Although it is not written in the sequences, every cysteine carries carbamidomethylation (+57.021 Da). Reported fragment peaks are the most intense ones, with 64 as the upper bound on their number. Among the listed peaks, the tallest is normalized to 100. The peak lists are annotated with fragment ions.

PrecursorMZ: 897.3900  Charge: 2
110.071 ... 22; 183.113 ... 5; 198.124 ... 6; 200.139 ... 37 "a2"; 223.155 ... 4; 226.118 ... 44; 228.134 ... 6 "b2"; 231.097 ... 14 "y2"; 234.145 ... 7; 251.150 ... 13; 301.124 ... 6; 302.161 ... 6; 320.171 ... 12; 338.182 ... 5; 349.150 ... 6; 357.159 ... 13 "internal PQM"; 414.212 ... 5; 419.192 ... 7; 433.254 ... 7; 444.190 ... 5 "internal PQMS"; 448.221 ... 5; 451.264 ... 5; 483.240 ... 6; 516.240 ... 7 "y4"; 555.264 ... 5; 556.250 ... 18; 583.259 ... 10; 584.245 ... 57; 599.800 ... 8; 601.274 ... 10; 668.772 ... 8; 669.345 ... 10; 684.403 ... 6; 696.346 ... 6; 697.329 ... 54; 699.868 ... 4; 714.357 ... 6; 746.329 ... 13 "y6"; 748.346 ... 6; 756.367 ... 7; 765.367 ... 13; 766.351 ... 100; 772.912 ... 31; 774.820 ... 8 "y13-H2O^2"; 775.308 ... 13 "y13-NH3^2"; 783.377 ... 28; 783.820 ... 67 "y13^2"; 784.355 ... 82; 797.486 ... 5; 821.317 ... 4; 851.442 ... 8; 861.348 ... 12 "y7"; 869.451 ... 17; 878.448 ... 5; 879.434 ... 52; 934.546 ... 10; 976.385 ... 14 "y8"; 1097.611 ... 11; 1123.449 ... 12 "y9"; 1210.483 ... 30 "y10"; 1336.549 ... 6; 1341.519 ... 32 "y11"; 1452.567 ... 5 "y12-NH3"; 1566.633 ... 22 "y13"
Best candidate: NIPQMSFDDTEREPD
Conf.: highly likely, 90%
Alternatives: none
Mods: none; Molecular formula: C74H112N20O30S; Precursor error: +4.5 ppm; Matched intensity: 29%; From protein: PITH domain-containing protein 1 (PITHD1, Q9GZP4); Protein's organism: Homo sapiens; Measured neutral mass: 1792.765 Da; Residues whose order the peaks leave open: N1-I2, P3-Q4, T10-E11, R12-E13, P14-D15

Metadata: This one is from Homo sapiens. Precursors were fragmented using HCD.